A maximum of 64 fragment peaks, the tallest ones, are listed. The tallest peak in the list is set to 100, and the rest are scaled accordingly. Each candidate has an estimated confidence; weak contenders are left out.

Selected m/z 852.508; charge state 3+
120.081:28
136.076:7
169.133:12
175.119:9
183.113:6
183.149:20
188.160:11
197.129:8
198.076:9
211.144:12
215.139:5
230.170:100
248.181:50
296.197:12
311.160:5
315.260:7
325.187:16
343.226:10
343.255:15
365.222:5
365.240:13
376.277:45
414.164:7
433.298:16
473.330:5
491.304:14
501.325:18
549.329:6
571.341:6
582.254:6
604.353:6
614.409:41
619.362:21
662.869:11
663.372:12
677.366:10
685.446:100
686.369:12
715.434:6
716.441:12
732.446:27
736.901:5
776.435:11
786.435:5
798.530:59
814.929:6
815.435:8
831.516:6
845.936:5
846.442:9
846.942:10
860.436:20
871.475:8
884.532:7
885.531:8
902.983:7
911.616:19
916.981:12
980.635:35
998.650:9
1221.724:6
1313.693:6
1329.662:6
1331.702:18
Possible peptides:
- [TMT6plex]-LSALALLSLLPSDNSVIQDK[TMT6plex], 0.99
Mods: a TMT 6/10/11-plex tag on the N-terminus and a TMT 6/10/11-plex tag on K20; Formula: C109[13C]8H201N25[15N]2O35; Calculated monoisotopic mass: 2554.4987 Da; Share of listed intensity explained: 57%; Bonds covered: 13 of 19; Measured neutral mass: 2554.502 Da; Order taken from the database: S2-A3, P11-S15
Labelled peaks: 230.170 intact tag, 685.446 b5, 798.530 b6, 376.277 y1, 614.409 b4, 980.635 b8-H2O, 732.446 y4, 619.362 y3, 183.149 LP-CO internal, 911.616 b7, 501.325 b3, 1331.702 y10, 343.255 b1, 491.304 y2, 211.144 LP internal, 998.650 b8, 414.164 PSDN internal, 315.260 a1, 1313.693 y10-H2O, 831.516 y5, 473.330 a3

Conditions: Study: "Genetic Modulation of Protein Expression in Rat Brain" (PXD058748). The sample comes from Rattus norvegicus. The digesting enzyme was trypsin. The mass spectrometer used was Orbitrap Fusion, with HCD as the fragmentation method.